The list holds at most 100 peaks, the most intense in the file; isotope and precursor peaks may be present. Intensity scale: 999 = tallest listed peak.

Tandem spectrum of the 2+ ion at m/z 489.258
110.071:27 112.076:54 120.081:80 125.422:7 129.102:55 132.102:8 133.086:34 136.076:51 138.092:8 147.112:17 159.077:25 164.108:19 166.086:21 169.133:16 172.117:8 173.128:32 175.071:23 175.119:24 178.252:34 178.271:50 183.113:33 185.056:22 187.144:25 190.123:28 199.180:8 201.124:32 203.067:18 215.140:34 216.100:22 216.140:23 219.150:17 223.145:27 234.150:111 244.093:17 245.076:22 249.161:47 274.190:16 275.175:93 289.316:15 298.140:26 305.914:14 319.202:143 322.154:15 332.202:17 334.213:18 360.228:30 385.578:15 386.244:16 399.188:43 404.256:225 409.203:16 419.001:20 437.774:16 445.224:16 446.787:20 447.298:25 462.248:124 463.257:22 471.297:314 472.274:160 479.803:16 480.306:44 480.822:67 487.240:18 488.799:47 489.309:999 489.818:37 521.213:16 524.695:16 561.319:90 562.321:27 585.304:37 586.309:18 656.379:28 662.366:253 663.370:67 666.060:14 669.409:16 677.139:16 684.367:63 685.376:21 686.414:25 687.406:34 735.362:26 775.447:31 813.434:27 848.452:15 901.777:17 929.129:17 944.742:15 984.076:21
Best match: DSITVGMVR
Probability correct: 99%
Alternatives: n/a
Chemical formula: C40H72N12O14S; Calculated monoisotopic mass: 976.5012 Da; Backbone bonds with an ion: 6 of 8; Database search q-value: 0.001; Source protein: DNA (cytosine-5)-methyltransferase 3A (DNMT3A, Q9Y6K1); Measured neutral mass: 976.501 Da
Fragment annotation:
175.071: a2+
175.119: y1+
185.056: b2-H2O+
203.067: b2+
274.190: y2+
298.140: b3-H2O+
399.188: b4-H2O+
445.224: y4-NH3+
462.248: y4+
561.319: y5+
562.321: y5+ iso1
662.366: y6+
663.370: y6+ iso1
775.447: y7+

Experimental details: The sample material stems from Homo sapiens. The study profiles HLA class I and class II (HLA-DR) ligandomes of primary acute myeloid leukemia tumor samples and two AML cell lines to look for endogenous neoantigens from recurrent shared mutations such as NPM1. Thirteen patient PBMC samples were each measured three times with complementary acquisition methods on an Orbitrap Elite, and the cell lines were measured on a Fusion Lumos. Sample conditions: clinical group: acute myeloid leukemia; extract: HLA-bound peptides (immunoprecipitation). The peptides were analyzed without enzymatic digestion. Fragmentation technique: HCD.